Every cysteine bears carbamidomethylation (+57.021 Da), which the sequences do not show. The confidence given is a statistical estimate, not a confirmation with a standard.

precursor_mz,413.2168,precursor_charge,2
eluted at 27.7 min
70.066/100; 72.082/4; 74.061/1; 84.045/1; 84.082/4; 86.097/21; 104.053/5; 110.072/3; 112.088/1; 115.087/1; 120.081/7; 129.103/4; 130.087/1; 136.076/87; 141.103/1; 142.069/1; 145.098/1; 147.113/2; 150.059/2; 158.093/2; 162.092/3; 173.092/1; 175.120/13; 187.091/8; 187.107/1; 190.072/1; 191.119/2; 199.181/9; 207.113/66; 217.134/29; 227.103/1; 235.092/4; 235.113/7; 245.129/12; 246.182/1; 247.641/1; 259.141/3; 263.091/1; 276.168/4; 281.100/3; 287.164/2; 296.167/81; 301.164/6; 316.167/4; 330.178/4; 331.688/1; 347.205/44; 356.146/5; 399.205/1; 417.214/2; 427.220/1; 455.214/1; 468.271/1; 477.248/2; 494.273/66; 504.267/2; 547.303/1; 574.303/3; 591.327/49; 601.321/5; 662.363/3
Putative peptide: YAPFATR
Est. probability: 99%
Mods: none
Elemental formula: C39H56N10O10
Calculated monoisotopic mass: 824.4181 Da
Error: +1.2 ppm
Share of listed intensity explained: 84%
Bond coverage: 6 of 6
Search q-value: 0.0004
Protein's organism: Gibberella zeae
Order not fixed by the main ion series: none
Labelled peaks: {"immonium P": 70.066, "immonium Y": 136.076, "y5^2": 296.167, "y4": 494.273, "a2": 207.113, "y5": 591.327, "y3": 347.205, "PF-CO internal": 217.134, "y1": 175.120, "PF internal": 245.129, "immonium F": 120.081, "APF internal": 316.167, "y2": 276.168, "y3-NH3": 330.178, "y6": 662.363, "y5-NH3": 574.303, "y2-NH3": 259.141, "y4-NH3": 477.248, "y1-NH3": 158.093, "y5-H2O^2": 287.164, "PFAT internal": 417.214, "immonium R-NH3": 112.088, "AT-CO internal": 145.098, "immonium T": 74.061, "AT internal": 173.092, "y4^2": 247.641, "y6^2": 331.688}

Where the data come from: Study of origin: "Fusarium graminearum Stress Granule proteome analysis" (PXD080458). The biological source of the sample is Fusarium graminearum. Experimental condition: extract: stress granule-enriched fraction. Digestion was done with trypsin. Acquired on Q Exactive.